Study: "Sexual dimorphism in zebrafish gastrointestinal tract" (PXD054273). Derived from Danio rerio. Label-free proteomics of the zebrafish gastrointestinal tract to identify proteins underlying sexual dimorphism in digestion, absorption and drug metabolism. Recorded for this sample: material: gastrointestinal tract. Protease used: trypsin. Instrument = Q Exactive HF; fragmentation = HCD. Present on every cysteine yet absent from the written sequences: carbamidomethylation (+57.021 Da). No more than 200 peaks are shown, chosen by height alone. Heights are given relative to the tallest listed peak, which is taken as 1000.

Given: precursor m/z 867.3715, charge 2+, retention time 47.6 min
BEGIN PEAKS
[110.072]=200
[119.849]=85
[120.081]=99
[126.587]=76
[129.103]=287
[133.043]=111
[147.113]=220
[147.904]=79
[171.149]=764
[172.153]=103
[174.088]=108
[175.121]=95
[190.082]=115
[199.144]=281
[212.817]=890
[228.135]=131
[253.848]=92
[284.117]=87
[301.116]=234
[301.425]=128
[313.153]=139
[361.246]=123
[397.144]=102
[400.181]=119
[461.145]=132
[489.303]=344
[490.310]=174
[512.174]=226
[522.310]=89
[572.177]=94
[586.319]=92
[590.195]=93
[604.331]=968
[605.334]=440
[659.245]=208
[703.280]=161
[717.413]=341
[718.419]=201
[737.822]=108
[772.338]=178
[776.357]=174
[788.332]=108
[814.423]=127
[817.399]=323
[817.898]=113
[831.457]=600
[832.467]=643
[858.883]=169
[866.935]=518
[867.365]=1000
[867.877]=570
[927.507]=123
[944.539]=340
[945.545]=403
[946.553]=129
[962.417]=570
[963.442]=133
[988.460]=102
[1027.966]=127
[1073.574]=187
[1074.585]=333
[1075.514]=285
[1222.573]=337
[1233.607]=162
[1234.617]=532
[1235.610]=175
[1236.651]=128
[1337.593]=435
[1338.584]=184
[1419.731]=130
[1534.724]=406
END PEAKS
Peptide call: DGSHDFIGEYSTSYR (prob. 0.99)
Formula: C75H104N20O28
Theoretical neutral mass: 1732.7329 Da
Mass error: -2.6 ppm
Matched intensity: 17%
Protein match: Copine-8 isoform X1 (LOC101886030, A0AC58JDG0)
Position in protein: 255-269
Protein's organism: Danio rerio
Measured neutral mass: 1732.728 Da
Order not shown by the fragments: D1-S3, G8-E9, Y10-Y14
What each peak is: 110.072: H immonium, 120.081: F immonium, 175.121: y1, 397.144: b4, 512.174: b5, 659.245: b6, 737.822: y12 2+, 772.338: b7, 776.357: y6, 962.417: y8, 1075.514: y9, 1222.573: y10, 1337.593: y11